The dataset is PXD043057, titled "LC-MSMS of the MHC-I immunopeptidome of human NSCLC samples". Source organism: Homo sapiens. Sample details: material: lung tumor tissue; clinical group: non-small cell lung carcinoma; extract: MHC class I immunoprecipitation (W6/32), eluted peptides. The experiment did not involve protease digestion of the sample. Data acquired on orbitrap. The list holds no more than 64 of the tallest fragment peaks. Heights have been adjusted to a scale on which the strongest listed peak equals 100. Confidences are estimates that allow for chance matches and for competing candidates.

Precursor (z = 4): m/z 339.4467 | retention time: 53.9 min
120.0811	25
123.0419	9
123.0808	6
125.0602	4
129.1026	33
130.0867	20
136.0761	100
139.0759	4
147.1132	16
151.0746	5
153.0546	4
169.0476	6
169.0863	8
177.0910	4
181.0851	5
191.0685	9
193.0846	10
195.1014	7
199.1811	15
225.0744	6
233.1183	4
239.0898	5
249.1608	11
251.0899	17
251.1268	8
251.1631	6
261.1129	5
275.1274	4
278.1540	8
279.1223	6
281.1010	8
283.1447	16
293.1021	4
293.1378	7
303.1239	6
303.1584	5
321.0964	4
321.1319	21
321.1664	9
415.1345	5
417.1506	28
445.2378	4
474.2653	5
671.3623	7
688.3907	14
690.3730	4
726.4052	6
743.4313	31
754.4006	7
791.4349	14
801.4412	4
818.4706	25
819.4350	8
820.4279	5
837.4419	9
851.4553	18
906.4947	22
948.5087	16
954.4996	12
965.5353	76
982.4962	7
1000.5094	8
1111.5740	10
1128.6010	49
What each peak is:
  120.0811 imm F
  129.1026 y1-H2O+
  130.0867 y1-NH3+
  136.0761 imm Y
  147.1132 y1+
  199.1811 a2+
  278.1540 y2+
  801.4412 y7-NH3+
  818.4706 y7+
  948.5087 y8-NH3+
  965.5353 y8+
  1111.5740 y9-NH3+
  1128.6010 y9+
Peptide candidates: {"IIYFARKANMK": "99%"}
Modified residues: none; Elemental formula: C63H103N17O14S; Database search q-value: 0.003; Residues whose order the peaks leave open: A5-N9